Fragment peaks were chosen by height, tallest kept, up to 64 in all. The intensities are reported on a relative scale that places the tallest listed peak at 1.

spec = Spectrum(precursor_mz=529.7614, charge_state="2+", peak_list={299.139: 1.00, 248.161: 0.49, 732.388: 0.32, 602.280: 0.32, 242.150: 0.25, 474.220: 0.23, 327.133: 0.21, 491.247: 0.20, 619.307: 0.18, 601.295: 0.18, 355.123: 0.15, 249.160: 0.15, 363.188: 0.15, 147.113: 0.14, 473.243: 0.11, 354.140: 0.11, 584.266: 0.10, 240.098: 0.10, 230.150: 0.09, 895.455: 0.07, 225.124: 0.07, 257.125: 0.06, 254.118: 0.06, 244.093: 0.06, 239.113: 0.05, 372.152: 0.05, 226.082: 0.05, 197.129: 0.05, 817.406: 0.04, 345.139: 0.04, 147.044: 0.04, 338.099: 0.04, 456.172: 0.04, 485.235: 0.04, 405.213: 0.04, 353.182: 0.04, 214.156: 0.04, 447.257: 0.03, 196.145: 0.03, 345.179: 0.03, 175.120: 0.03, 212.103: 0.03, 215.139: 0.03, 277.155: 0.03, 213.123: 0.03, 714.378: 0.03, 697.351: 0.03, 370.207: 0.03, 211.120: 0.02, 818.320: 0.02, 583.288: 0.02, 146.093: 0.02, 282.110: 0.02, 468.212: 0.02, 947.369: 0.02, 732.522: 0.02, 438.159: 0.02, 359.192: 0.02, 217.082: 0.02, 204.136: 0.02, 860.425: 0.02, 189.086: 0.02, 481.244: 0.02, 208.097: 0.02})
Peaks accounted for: y1 +K = 147.11; y2 +T = 248.16; y3 +D = 363.19; y4 +Q = 491.25; y5 +Q = 619.31; y6 +I = 732.39; y7 +Y = 895.46; b2 +YY = 327.13; y2-H2O = 230.15; y3-H2O = 345.18; y4-NH3 = 474.22; y5-H2O = 601.30; y5-NH3 = 602.28; y6-H2O = 714.38; a2 = 299.14; int(DT-CO) = 189.09; int(IQ-CO) = 214.16; int(DT) = 217.08; int(IQ) = 242.15; int(QD) = 244.09; int(YI-CO) = 249.16; int(QQ) = 257.13; int(YI) = 277.16; int(QDT) = 345.14; int(IQQ) = 370.21; int(QQD) = 372.15; int(YIQ) = 405.21; int(IQQD) = 485.24
Proposed peptide: YYIQQDTK
Conf.: 99%
Modifications: none | Precursor error: +0.2 ppm | Observed mass: 1057.508 Da | Specificity: one end was not made by the enzyme | Stretches of unproven order: none

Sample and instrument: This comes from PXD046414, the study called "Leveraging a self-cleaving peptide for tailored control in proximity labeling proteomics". Species sampled: Homo sapiens. Sample conditions: material: cells; extract: streptavidin pull-down of biotinylated proteins. The proteins were cleaved with trypsin. Data were collected on Q Exactive HF. Charge deconvolution was applied to those fragments whose charge was readable.